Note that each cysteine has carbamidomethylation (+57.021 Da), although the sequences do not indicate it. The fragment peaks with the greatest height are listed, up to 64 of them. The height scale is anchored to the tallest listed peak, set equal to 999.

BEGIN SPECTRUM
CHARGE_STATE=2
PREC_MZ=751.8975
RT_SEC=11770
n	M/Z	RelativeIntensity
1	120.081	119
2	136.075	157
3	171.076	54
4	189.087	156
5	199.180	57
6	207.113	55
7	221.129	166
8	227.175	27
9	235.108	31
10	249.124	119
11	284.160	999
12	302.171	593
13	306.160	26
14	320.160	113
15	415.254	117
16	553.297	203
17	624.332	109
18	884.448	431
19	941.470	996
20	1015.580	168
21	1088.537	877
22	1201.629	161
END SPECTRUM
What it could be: {"TSLLFGPYAGFTTK": "99%"}
Modified residues: none; Chemical formula: C72H107N15O20; Precursor mass error: -0.8 ppm; Bond coverage: 7 of 13; From protein: Probable malate:quinone oxidoreductase 1 (mqo1, Q88PU7); Residues: 311-324; Stretches of unproven order: T1-S2, P7-Y8, G10-K14
Peak identities: 553.297 -> y5 | 624.332 -> y6 +A | 884.448 -> y8 +PY | 941.470 -> y9 +G | 1088.537 -> y10 +F | 1201.629 -> y11 +L | 189.087 -> b2 +TS | 302.171 -> b3 +L | 415.254 -> b4 +L | 171.076 -> b2-H2O | 284.160 -> b3-H2O | 199.180 -> internal LL-CO | 207.113 -> internal YA-CO | 221.129 -> internal FT-CO | 227.175 -> internal LL | 235.108 -> internal YA | 249.124 -> internal FT | 120.081 -> imm(F) | 136.075 -> imm(Y)

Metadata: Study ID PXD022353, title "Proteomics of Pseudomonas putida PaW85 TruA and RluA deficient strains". The sample was taken from Pseudomonas putida KT2440. The proteins had been digested by trypsin. Data acquired on LTQ Orbitrap XL.